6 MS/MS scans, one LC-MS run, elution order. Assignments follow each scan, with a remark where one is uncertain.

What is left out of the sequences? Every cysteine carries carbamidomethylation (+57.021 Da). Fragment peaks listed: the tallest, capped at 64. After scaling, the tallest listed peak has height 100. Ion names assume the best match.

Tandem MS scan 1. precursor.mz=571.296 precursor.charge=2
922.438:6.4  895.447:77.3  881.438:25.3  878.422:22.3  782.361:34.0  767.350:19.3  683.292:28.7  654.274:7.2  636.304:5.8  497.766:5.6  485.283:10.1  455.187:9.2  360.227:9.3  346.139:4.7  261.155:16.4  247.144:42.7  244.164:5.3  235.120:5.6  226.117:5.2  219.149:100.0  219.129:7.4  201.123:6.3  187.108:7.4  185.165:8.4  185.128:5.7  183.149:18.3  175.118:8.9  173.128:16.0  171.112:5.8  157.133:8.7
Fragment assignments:
- y2 +NK, 261.155
- y4 +GD(+21.98), 455.187
- y6 +LD, 683.292
- y7 +V, 782.361
- y8 +L, 895.447
- y9^2 +V, 497.766
- b2 +FV, 247.144
- b3 +L, 360.227
- b8, 881.438
- y8-NH3, 878.422
- a2, 219.149
Assignment: FVLVLDGDNK with a sodium ion in place of a proton (+21.982 Da); the site is not settled, 90%
Species: Pseudomonas aeruginosa
Measured neutral mass: 1140.577 Da

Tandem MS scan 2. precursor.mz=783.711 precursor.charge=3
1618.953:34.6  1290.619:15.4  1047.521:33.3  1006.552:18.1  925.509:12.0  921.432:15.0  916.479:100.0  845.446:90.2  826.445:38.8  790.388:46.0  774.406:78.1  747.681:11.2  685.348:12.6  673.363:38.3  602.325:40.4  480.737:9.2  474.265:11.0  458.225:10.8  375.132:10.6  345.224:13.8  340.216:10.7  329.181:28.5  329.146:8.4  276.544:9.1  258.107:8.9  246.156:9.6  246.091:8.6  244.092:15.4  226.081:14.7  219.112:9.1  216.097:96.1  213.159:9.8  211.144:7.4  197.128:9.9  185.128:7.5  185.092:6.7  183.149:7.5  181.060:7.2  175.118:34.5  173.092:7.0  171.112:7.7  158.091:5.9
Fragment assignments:
- y1 +R, 175.118
- y2 +A, 246.156
- y3 +V, 345.224
- y4 +E, 474.265
- y5 +Q, 602.325
- y6 +A, 673.363
- y7 +T, 774.406
- y8 +A, 845.446
- y9 +A, 916.479
- y10 +M, 1047.521
- y12 +N(+0.98)Q, 1290.619
- b2 +SQ, 216.097
- b3 +I, 329.181
- b4 +E, 458.225
- b6 +QV, 685.348
- y1-NH3, 158.091
- int VA, 171.112
- int AT, 173.092
- int N(+0.98)Q, 244.092
- int EQ, 258.107
- int AQE, 329.146
- int MN(+0.98)Q, 375.132
Assignment: SQIEQVATAMN(+0.98)QMAATAQEVAR, 70%; SQIEQVATAMNQ(+0.98)MAATAQEVAR, 15%
Species: Pseudomonas aeruginosa
Measured neutral mass: 2348.111 Da

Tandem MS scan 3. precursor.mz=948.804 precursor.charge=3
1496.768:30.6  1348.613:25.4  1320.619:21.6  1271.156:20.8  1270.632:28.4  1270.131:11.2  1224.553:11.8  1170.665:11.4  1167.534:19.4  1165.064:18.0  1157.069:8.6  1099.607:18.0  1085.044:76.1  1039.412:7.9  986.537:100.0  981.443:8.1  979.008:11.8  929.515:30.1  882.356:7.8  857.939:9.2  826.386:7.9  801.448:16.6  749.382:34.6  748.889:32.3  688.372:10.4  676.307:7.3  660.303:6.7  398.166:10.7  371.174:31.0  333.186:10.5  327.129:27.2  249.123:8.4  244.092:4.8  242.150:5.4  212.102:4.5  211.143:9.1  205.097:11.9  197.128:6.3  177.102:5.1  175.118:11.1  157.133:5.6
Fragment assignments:
- y1 +R, 175.118
- y3 +AS, 333.186
- y6 +NQL, 688.372
- y7 +L, 801.448
- y9 +GA, 929.515
- y10 +G, 986.537
- y11 +I, 1099.607
- y12 +A, 1170.665
- y16, 1496.768
- y16^2, 748.889
- y20^2, 979.008
- y22^2 +PD, 1085.044
- y23^2 +C, 1165.064
- y25^2 +PL, 1270.131
- b2 +GF, 205.097
- b6, 676.307
- b9 +PDE(+21.98), 1039.412
- b12 +LPV, 1348.613
- a2, 177.102
- a12, 1320.619
- int PV, 197.128
- int PL, 211.143
- int PGG, 212.102
- int QL, 242.150
- int GDA, 244.092
- int FT, 249.123
- int PGGD, 327.129
- int PLC, 371.174
- int PGGDA, 398.166
- y25^2 13C, 1270.632
Assignment: GFTPLCPDELPVPGGDAIGGALNQLASR, carrying a sodium ion in place of a proton (+21.982 Da) at an undetermined site, 90%
Species: Pseudomonas aeruginosa
Measured neutral mass: 2843.390 Da

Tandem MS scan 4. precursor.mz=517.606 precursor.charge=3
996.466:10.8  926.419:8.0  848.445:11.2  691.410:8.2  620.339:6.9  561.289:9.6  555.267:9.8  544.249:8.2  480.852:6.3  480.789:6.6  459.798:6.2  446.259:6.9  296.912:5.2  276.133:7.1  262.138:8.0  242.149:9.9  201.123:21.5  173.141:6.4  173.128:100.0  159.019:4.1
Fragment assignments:
- y2 +DK, 262.138
- y4 +LA, 446.259
- y5 +D, 561.289
- y10, 996.466
- y11^2 +L, 555.267
- b2 +SL, 201.123
- b8, 848.445
- a2, 173.128
- int LQ, 242.149
Assignment: SLLQLAAEAADLADK and a sodium ion in place of a proton (+21.982 Da), position not fixed by the fragments, 90%
Species: Pseudomonas aeruginosa
Measured neutral mass: 1549.796 Da

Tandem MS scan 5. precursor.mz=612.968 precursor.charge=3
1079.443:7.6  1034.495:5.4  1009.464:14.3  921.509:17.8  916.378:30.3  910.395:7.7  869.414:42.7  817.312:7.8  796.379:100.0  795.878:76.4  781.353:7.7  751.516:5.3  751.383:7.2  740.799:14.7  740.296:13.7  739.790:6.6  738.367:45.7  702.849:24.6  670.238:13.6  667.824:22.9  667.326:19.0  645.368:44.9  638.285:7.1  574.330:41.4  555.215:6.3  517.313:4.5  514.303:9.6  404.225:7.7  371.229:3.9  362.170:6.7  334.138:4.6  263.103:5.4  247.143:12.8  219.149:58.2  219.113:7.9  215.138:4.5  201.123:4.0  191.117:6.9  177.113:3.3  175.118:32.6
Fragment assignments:
- y1 +R, 175.118
- y3 +TQ, 404.225
- y4 +L, 517.313
- y5 +G, 574.330
- y6 +A, 645.368
- y8 +YL, 921.509
- y12^2, 667.326
- y13^2 +A, 702.849
- y14^2 +A, 738.367
- y15^2 +D, 795.878
- y16^2 +F, 869.414
- b2 +VF, 247.143
- b3 +D, 362.170
- b9, 916.378
- b10 +Y, 1079.443
- a2, 219.149
- int FA-CO, 191.117
- int LT, 215.138
- int FA, 219.113
- int FD, 263.103
- int FDA, 334.138
- y12^2 13C, 667.824
- y15^2 13C, 796.379
Assignment: VFDAAGFADYLAGLTQR and a sodium ion in place of a proton (+21.982 Da), position not fixed by the fragments, 90%
Species: Pseudomonas aeruginosa
Measured neutral mass: 1835.882 Da

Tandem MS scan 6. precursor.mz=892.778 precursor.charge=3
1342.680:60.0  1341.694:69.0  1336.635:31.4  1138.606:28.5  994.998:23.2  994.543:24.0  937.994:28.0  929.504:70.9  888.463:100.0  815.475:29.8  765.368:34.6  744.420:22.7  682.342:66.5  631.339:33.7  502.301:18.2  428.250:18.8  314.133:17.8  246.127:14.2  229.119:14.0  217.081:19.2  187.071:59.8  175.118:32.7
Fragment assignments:
- y1 +R, 175.118
- y4 +DIV, 502.301
- y5 +E, 631.339
- y6 +L, 744.420
- y7 +A, 815.475
- y8 +N, 929.504
- y12, 1341.694
- y16^2, 888.463
- y17^2 +V, 937.994
- y18^2 +L, 994.543
- b2 +AD, 187.071
- int ES, 217.081
- int DI, 229.119
- int PDT, 314.133
Assignment: ADESTNALVLLADPDTVNALEDIVR with a sodium ion in place of a proton (+21.982 Da); the site is not settled, 40%
Measured neutral mass: 2675.312 Da

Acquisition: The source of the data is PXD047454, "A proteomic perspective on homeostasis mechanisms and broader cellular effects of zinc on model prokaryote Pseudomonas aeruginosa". The origin of the sample is Pseudomonas aeruginosa PAO1. Experimental condition: material: cells; medium: M9 minimal medium; time: 16 h (mid-log phase). Digestion of the proteins employed trypsin. Source instrument: Q Exactive.